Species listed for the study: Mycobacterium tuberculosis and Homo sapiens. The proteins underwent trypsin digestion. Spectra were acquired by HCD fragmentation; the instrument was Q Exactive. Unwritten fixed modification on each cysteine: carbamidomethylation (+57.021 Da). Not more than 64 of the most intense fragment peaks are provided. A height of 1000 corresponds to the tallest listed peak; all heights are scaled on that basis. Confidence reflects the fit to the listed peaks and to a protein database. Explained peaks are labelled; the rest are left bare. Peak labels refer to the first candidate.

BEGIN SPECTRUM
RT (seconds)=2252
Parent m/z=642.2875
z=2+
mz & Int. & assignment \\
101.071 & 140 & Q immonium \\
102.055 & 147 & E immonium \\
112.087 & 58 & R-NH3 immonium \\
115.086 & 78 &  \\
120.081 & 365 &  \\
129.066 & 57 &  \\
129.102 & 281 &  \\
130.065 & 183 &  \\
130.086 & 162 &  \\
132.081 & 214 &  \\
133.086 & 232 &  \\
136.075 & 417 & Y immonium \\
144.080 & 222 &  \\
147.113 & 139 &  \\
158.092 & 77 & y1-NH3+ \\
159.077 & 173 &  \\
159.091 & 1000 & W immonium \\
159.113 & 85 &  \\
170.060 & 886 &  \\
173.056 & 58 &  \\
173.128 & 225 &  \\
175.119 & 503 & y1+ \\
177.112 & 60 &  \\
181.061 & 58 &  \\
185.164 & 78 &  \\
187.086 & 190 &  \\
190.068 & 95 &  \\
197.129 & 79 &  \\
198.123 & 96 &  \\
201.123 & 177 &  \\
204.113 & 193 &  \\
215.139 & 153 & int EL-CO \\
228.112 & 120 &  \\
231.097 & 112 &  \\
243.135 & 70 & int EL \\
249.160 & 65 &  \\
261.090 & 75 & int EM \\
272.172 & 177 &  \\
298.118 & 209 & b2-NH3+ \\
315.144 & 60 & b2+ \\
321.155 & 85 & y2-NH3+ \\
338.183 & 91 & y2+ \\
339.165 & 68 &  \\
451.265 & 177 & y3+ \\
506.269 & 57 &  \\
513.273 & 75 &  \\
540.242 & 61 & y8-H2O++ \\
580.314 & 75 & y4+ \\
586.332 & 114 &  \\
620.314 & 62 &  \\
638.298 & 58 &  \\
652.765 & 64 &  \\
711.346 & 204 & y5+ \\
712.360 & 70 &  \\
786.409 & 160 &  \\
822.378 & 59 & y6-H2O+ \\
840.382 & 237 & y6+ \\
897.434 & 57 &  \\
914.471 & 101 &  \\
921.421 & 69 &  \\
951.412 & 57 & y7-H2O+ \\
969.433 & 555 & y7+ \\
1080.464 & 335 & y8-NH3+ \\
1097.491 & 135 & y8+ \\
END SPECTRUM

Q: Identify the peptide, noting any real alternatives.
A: WQEEMELYR [0.99]

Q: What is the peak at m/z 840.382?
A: You are looking at y6+ at m/z 840.382, which corresponds to the last 6 residues (EMELYR), charge 1+.

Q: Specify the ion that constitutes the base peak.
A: m/z 159.091 is identified as W immonium, representing the immonium ion of tryptophan.

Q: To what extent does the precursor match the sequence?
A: Against the calculated m/z of 642.2899, the error is -3.7 ppm.

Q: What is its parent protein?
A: Apolipoprotein A-I (APOA1, P02647, Homo sapiens), residues 132 to 140.